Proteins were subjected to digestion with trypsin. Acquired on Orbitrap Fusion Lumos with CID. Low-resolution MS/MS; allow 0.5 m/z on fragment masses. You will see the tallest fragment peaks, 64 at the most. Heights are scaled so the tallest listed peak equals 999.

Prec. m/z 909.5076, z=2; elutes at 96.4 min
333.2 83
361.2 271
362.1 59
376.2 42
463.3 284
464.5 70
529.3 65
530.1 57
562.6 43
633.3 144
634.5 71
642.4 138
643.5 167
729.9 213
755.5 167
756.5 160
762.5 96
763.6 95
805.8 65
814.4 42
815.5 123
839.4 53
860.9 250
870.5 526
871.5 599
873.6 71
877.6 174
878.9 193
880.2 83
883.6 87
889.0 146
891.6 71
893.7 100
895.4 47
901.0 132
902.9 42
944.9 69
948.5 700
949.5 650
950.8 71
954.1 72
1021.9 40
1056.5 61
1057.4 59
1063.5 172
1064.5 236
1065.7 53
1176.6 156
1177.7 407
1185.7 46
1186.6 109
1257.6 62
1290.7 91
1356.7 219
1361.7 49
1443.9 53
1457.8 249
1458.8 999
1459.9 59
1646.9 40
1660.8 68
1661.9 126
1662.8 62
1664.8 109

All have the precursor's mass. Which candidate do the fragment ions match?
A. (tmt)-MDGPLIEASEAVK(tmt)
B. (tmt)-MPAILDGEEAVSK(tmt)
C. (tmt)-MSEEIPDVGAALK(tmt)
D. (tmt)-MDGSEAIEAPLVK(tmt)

B. How many b and y ions does each candidate match? 7 for A, 18 for B, 5 for C and 6 for D.

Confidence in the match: high
What each peak is: 948.5 (y7), 870.5 (b6), 463.3 (y2), 361.2 (b1), 1457.8 (y12), 729.9 (y12++), 1063.5 (y8), 755.5 (b5), 1176.6 (y9), 633.3 (y4), 642.4 (b4), 762.5 (y5), 333.2 (a1), 873.6 (y6-H2O), 891.6 (y6), 529.3 (b3), 1056.5 (b8), 362.1 (b1 iso1), 1185.7 (b9), 562.6 (y3), 376.2 (y1)